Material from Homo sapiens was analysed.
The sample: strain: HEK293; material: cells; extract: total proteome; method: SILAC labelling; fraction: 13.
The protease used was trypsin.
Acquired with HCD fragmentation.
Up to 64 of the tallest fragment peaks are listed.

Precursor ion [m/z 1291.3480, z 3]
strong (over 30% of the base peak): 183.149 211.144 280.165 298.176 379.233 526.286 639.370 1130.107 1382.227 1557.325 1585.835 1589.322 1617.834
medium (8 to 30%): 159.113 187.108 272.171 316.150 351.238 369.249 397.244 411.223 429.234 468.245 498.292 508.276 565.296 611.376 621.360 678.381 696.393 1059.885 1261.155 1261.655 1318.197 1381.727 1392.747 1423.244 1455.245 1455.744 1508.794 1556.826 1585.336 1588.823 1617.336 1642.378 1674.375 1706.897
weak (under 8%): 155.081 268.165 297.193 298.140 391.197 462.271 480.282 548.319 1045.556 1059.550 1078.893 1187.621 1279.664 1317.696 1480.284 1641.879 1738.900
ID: PLSVELGPGIM[Oxidation]GAIFDGIQRPLSDISSQTQSIYIPR
P(correct): 90%
Also possible: nothing close
Chemical formula: C172H279N45O54S
Calculated monoisotopic mass: 3871.0190 Da
Precursor error: +0.8 ppm
Backbone bonds with an ion: 16 of 35
Protein: V-type proton ATPase catalytic subunit A (ATP6V1A, P38606)
Protein positions: 85-120
Taxon: Homo sapiens
Precursor neutral mass: 3871.022 Da
Peak identities: 155.08: int(GP); 159.11: int(SV-28); 183.15: a2; 187.11: int(SV); 211.14: b2; 268.17: int(LGP); 272.17: y2; 280.17: b3-18; 298.14: int(SVE-18); 298.18: b3; 316.15: int(SVE); 369.25: a4; 379.23: b4-18; 397.24: b4; 429.23: int(LSVE); 498.29: a5; 508.28: b5-18; 526.29: b5; 548.32: y4; 611.38: a6; 621.36: b6-18; 639.37: b6; 678.38: b7-18; 696.39: b7; 1130.11: y20^2; 1187.62: y21^2; 1261.16: y22^2; 1261.66: y11-18; 1279.66: y11; 1317.70: y23^2; 1318.20: y23^2 isotope; 1381.73: y25^2; 1382.23: y25^2 isotope; 1392.75: y12; 1423.24: y26-64^2; 1455.25: y26^2; 1455.74: y26^2 isotope; 1556.83: y29-64^2; 1557.33: y29-64^2 isotope; 1585.34: y30-64^2; 1585.84: y30-64^2 isotope; 1588.82: y29^2; 1589.32: y29^2 isotope; 1617.34: y30^2; 1617.83: y30^2 isotope